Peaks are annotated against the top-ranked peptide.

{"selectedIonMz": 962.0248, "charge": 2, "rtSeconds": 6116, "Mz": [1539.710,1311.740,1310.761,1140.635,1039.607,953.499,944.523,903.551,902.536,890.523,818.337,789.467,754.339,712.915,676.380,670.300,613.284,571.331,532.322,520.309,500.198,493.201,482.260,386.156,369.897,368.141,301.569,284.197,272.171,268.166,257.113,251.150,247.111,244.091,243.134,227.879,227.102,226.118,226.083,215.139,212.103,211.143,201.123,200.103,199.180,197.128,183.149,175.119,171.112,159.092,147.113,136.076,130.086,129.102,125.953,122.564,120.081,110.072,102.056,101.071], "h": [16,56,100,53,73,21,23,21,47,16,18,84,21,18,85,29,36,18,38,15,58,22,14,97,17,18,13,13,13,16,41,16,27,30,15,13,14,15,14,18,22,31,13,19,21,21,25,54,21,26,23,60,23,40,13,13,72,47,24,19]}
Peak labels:
175.119 → y1
532.322 → y4
676.380 → y6
789.467 → y7
902.536 → y8
1039.607 → y9
520.309 → y9^2+
1140.635 → y10
1310.761 → y12
890.523 → y16^2+
257.113 → b2
386.156 → b3
500.198 → b4
613.284 → b5
670.300 → b6
368.141 → b3-H2O
953.499 → precursor-NH3^2+
171.112 → internal-LG
197.128 → internal-LT-H2O
215.139 → internal-LT
226.083 → internal-EN-H2O
243.134 → internal-LE
244.091 → internal-EN
251.150 → internal-HL
284.197 → internal-LGL
102.056 → imm(E)
110.072 → imm(H)
120.081 → imm(F)
Possible peptides:
* [Formyl]-DLENLGLTHLIGSPFLR 0.90
Elemental formula: C87H139N23O26; Calculated monoisotopic mass: 1922.0262 Da; Precursor mass error: +4.6 ppm; Bonds covered: 13 of 16; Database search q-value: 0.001; Precursor neutral mass: 1922.035 Da

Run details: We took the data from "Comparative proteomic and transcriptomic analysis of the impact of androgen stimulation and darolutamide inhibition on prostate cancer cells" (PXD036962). Source organism: Homo sapiens. Sample details: strain: VCaP; material: prostate cancer cell line. Digested with trypsin. Spectra from Q Exactive Plus, fragmentation method HCD.